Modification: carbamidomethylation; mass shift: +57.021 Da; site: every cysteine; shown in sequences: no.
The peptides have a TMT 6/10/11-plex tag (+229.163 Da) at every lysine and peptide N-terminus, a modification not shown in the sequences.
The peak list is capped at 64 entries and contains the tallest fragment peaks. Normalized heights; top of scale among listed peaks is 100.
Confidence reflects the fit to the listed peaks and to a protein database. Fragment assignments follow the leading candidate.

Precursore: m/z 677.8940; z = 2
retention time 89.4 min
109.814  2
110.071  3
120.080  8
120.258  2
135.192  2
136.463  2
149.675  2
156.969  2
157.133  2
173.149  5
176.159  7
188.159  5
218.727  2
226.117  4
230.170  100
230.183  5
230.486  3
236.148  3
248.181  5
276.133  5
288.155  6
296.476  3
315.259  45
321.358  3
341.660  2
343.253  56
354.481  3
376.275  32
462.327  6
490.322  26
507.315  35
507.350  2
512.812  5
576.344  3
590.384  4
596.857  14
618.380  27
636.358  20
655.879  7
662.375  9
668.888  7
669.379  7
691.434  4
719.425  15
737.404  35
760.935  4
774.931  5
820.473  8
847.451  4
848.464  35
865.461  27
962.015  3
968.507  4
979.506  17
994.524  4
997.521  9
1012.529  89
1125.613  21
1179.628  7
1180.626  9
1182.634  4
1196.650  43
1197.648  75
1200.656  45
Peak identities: 120.080: immonium F; 230.170: cleaved tag; 276.133: internal FQ; 315.259: a1; 343.253: b1; 376.275: y1; 462.327: a2; 490.322: b2; 507.315: y2; 590.384: a3; 618.380: b3; 636.358: y3; 668.888: precursor-H2O++; 669.379: precursor-NH3++; 691.434: a4; 719.425: b4; 737.404: y4; 820.473: a5; 847.451: y5-H2O; 848.464: b5; 865.461: y5; 979.506: b6; 994.524: y6-H2O; 1012.529: y6
Peptide call: IFQTEMK
Estimated probability: 0.99
Mods: only the fixed ones
Error: +0.2 ppm
Share of listed intensity explained: 65%
Bonds covered: 6 of 6
Protein's organism: Felis catus

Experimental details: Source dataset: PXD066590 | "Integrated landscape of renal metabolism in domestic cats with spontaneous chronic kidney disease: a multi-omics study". The sample was taken from Felis catus. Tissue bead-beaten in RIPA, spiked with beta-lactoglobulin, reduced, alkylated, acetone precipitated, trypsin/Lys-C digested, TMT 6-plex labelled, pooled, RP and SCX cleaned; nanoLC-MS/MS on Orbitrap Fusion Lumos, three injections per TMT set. Sample conditions: material: kidney cortex. Digestion was done with trypsin. These spectra were measured on Orbitrap Fusion Lumos.